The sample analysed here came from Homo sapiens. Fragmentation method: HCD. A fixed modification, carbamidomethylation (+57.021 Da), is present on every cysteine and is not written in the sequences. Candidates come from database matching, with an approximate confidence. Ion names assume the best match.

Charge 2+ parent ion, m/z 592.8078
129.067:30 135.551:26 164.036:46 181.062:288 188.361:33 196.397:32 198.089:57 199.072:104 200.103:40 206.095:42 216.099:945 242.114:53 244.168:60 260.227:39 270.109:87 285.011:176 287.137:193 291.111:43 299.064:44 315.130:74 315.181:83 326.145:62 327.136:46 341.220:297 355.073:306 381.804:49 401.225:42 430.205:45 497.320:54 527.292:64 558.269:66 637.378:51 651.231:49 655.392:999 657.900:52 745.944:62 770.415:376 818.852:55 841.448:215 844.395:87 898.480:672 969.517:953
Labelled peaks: 244.168 y2; 341.220 y3; 497.320 y4; 655.392 y6; 770.415 y7; 898.480 y9; 969.517 y10; 216.099 b2; 287.137 b3; 844.395 b9; 637.378 y6-H2O; 198.089 b2-H2O; 199.072 b2-NH3; 270.109 b3-NH3; 326.145 b4-H2O; 129.067 internal AG; 200.103 internal QA; 315.130 internal AGAD; 315.181 internal GTR; 430.205 internal DGTR
Best hit: SQAGADGTRPPK
Reliability: 99%
Calculated mass: 1183.5945 Da | Share of listed intensity explained: 74% | Bond coverage: 7 of 11 | Species: Homo sapiens | Observed mass: 1183.601 Da | Order not shown by the fragments: S1-Q2, G4-A5, G7-T8, P11-K12